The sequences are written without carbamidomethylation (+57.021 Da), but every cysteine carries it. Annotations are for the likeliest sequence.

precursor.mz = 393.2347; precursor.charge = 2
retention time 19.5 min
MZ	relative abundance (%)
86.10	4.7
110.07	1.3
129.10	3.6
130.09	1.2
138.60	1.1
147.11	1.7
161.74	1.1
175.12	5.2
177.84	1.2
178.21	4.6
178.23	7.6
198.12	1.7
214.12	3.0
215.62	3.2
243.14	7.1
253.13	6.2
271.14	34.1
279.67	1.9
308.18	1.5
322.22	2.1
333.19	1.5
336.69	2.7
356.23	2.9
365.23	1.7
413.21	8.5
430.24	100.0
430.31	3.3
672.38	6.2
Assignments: {"175.12": "y1", "333.19": "y3", "430.24": "y4", "215.62": "y4 2+", "243.14": "b3", "356.23": "b4", "413.21": "y4-NH3", "86.10": "imm(L/I)"}
ID: GKGLPTGR
Match probability: 90%
Calculated monoisotopic mass: 784.4555 Da | Bonds covered: 4 of 7 | Order taken from the database: G1-G3, T6-G7

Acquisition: Species sampled: Homo sapiens. Experimental condition: strain: HEK293T; material: cells; genotype: mysterin wild type overexpression; extract: K-ε-GG ubiquitin remnant peptide enrichment. enzyme=trypsin. The fragmentation method was HCD, and the measurements were made on Orbitrap Fusion Lumos.